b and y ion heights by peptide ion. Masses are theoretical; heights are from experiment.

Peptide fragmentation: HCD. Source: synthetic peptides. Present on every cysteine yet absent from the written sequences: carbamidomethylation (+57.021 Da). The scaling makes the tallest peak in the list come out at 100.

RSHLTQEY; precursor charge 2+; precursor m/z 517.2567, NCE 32
182.08,78.0 y(1)
244.14,12.0 b(2)
247.65,20.0 b(4)^2
298.17,40.0 b(5)^2
311.12,8.0 y(2)
362.20,78.0 b(6)^2
381.20,98.0 b(3)
426.72,76.0 b(7)^2
439.18,4.0 y(3)
494.28,100.0 b(4)
540.23,4.0 y(4)
595.33,72.0 b(5)
723.39,74.0 b(6)
852.43,42.0 b(7)

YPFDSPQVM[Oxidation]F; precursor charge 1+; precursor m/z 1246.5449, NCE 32
166.09,16.0 y(1)
261.12,27.0 b(2)
313.12,25.0 y(2)
408.19,4.0 b(3)
412.19,30.0 y(3)
523.22,39.0 b(4)
540.25,6.0 y(4)
610.25,58.0 b(5)
637.30,100.0 y(5)
707.30,8.0 b(6)
724.33,36.0 y(6)
835.36,33.0 b(7)
934.43,21.0 b(8)
1081.47,4.0 b(9)
1083.48,6.0 y(9)

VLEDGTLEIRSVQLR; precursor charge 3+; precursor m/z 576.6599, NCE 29
175.12,3.0 y(1)
213.16,13.0 b(2)
436.28,4.0 y(7)^2
500.80,2.0 y(8)^2
557.34,3.0 y(9)^2
607.86,2.0 y(10)^2
636.38,26.0 y(11)^2
693.89,30.0 y(12)^2
758.41,100.0 y(13)^2
814.95,23.0 y(14)^2

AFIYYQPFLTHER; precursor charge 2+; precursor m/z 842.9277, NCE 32
175.12,6.0 y(1)
219.11,50.0 b(2)
304.16,3.0 y(2)
332.20,38.0 b(3)
441.22,6.0 y(3)
450.24,9.0 y(7)^2
495.26,8.0 b(4)
542.27,10.0 y(4)
655.35,5.0 y(5)
658.32,2.0 b(5)
802.42,5.0 y(6)
883.43,3.0 b(7)
899.47,100.0 y(7)
1027.53,26.0 y(8)
1190.60,30.0 y(9)
1353.66,23.0 y(10)
1466.74,4.0 y(11)

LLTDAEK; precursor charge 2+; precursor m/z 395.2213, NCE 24
147.11,3.0 y(1)
227.18,17.0 b(2)
276.16,3.0 y(2)
338.68,1.0 y(6)^2
347.19,9.0 y(3)
462.22,5.0 y(4)
563.27,100.0 y(5)
676.35,29.0 y(6)

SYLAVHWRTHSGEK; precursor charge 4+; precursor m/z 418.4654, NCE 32
147.11,22.2 y(1)
220.11,5.6 y(6)^3
251.10,25.0 b(2)
333.18,11.1 y(3)
379.86,33.3 y(9)^3
407.71,5.6 y(7)^2
412.88,13.9 y(10)^3
420.21,22.2 y(4)
436.56,19.4 y(11)^3
474.25,30.6 y(12)^3
500.75,52.8 y(8)^2
557.27,5.6 y(5)
569.28,100.0 y(9)^2
618.82,55.6 y(10)^2
654.33,77.8 y(11)^2
658.32,5.6 y(6)
710.88,11.1 y(12)^2
814.42,8.3 y(7)
1000.50,25.0 y(8)
1137.55,5.6 y(9)

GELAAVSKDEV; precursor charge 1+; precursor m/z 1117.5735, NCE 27
187.07,2.0 b(2)
300.16,15.0 b(3)
371.19,16.0 b(4)
442.23,59.0 b(5)
490.25,38.0 y(4)
541.30,46.0 b(6)
577.28,100.0 y(5)
628.33,16.0 b(7)
676.35,30.0 y(6)
747.39,22.0 y(7)
756.43,9.0 b(8)
818.43,11.0 y(8)
871.45,53.0 b(9)
931.51,11.0 y(9)
1000.49,54.0 b(10)

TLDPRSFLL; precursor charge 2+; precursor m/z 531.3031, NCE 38
132.10,6.0 y(1)
215.14,10.0 b(2)
245.19,2.0 y(2)
330.17,3.0 b(3)
670.35,2.0 b(6)
732.44,100.0 y(6)
817.42,6.0 b(7)
847.47,4.0 y(7)
930.50,2.0 b(8)

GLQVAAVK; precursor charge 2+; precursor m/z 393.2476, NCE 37
147.11,100.0 y(1)
171.11,91.0 b(2)
194.63,2.0 y(4)^2
244.17,2.0 y(5)^2
246.18,71.0 y(2)
299.17,44.0 b(3)
317.22,49.0 y(3)
388.26,78.0 y(4)
398.24,4.0 b(4)
469.28,5.0 b(5)
487.32,37.0 y(5)
615.38,20.0 y(6)

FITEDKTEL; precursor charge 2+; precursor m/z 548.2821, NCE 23
132.10,7.0 y(1)
261.16,31.0 b(2)
362.21,4.0 b(3)
418.21,7.0 y(7)^2
474.75,2.0 y(8)^2
482.73,8.0 b(8)^2
490.29,2.0 y(4)
605.31,6.0 y(5)
734.37,8.0 b(6)
835.42,100.0 b(7)
948.49,4.0 y(8)
964.46,10.0 b(8)

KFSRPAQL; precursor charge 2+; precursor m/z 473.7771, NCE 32
132.10,8.0 y(1)
260.16,2.0 y(2)
276.17,3.0 b(2)
344.20,3.0 b(6)^2
408.23,7.0 b(7)^2
428.25,6.0 y(4)
519.30,3.0 b(4)
584.35,3.0 y(5)
671.38,55.0 y(6)
815.45,6.0 b(7)
818.45,100.0 y(7)

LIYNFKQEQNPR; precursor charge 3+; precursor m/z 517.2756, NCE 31
175.12,3.0 y(1)
227.18,15.0 b(2)
272.17,10.0 y(2)
386.21,6.0 y(3)
450.24,10.0 y(7)^2
514.27,10.0 y(4)
523.77,17.0 y(8)^2
580.79,22.0 y(9)^2
643.32,17.0 y(5)
662.33,100.0 y(10)^2
718.87,17.0 y(11)^2
771.37,35.0 y(6)
899.47,15.0 y(7)
1046.54,9.0 y(8)
1160.58,2.0 y(9)

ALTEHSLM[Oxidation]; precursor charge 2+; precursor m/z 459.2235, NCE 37
166.05,100.0 y(1)
185.13,33.0 b(2)
279.14,12.0 y(2)
286.18,3.0 b(3)
366.17,8.0 y(3)
503.23,45.0 y(4)
552.28,3.0 b(5)
632.27,7.0 y(5)
639.31,6.0 b(6)
733.32,42.0 y(6)
846.40,3.0 y(7)

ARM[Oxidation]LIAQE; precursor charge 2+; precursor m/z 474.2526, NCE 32
148.06,48.0 y(1)
228.15,5.0 b(2)
244.64,5.0 b(4)^2
276.12,13.0 y(2)
301.18,4.0 b(5)^2
336.70,3.0 b(6)^2
347.16,8.0 y(3)
375.18,10.0 b(3)
400.73,6.0 b(7)^2
488.26,58.0 b(4)
601.35,100.0 b(5)
672.39,82.0 b(6)
800.44,25.0 b(7)